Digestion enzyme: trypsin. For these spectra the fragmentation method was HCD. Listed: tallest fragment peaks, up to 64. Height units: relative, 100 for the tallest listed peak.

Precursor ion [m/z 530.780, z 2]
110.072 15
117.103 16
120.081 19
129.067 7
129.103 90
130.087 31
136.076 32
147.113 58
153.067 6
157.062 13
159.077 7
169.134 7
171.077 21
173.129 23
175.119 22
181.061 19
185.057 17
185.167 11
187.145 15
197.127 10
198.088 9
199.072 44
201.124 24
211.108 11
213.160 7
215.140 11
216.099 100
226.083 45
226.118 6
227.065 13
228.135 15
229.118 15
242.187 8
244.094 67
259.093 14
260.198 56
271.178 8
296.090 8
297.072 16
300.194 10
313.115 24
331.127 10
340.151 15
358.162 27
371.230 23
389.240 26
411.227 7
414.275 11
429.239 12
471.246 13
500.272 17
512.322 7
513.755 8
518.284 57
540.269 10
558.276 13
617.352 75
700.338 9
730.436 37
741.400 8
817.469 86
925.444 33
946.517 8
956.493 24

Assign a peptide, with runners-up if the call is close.
NESLVEELK, 99%

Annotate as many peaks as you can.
[(129.10, "y1-18"), (130.09, "y1-17"), (147.11, "y1"), (173.13, "internal-SL-28"), (185.17, "internal-LV-28"), (201.12, "internal-SL"), (211.11, "internal-VE-18"), (213.16, "internal-LV"), (216.10, "a2"), (226.08, "b2-18"), (227.07, "b2-17"), (229.12, "internal-VE"), (242.19, "y2-18"), (244.09, "b2"), (259.09, "internal-EE"), (260.20, "y2"), (300.19, "internal-SLV"), (313.12, "b3-18"), (331.13, "b3"), (340.15, "internal-VEE-18"), (358.16, "internal-VEE"), (371.23, "y3-18"), (389.24, "y3"), (429.24, "internal-ESLV"), (471.25, "internal-LVEE"), (500.27, "y4-18"), (518.28, "y4"), (617.35, "y5"), (730.44, "y6"), (817.47, "y7"), (946.52, "y8")]

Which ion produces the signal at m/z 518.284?
Peak m/z 518.284 -> y4: the last 4 residues (EELK), charge 1+.

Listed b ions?
b2 and b3.

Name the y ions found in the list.
y1, y2, y3, y4, y5, y6, y7 and y8.

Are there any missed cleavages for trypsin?
No, none.